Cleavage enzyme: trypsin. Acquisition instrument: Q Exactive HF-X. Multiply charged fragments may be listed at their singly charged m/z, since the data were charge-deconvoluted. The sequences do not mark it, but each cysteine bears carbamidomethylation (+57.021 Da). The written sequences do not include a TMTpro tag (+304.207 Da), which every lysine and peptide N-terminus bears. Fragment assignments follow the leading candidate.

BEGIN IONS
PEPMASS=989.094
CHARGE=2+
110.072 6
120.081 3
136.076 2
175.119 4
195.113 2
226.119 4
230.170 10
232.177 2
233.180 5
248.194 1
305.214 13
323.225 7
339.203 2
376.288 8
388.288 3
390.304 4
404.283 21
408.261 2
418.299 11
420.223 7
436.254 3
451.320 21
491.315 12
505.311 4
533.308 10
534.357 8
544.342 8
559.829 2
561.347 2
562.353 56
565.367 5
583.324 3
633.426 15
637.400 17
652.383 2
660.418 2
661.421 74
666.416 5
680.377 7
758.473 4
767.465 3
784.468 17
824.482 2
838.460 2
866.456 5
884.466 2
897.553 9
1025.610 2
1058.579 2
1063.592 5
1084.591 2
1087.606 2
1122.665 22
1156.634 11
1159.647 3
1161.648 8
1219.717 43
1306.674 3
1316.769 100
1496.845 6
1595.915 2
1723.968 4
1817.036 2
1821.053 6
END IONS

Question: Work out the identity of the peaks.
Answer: immonium F = 120.081, int PP = 195.113, int PQ = 226.119, tag ion = 305.214, int PQI = 339.203, a1 = 376.288, b1 = 404.283, int PPPQ = 420.223, int PPQI = 436.254, y1 = 451.320, b2 = 491.315, int PPPQI = 533.308, a3 = 534.357, b3-H2O = 544.342, b3 = 562.353, int PPQIF = 583.324, a4 = 633.426, y2 = 637.400, b4 = 661.421, int PPPQIF = 680.377, b5 = 758.473, y3 = 784.468, y4 = 897.553, y5 = 1025.610, y6 = 1122.665, y7 = 1219.717, y8 = 1316.769

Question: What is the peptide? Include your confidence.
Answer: VSAVPPPQIFWK, 99%

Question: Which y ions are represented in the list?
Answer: y1, y2, y3, y4, y5, y6, y7 and y8.

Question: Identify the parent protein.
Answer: Palladin (PALLD, A0A9F2WBI8), residues 568 to 579.

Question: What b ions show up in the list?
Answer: b1, b2, b3, b4 and b5.

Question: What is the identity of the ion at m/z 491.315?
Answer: m/z 491.315, ion b2, the first 2 residues (VS), charge 1+.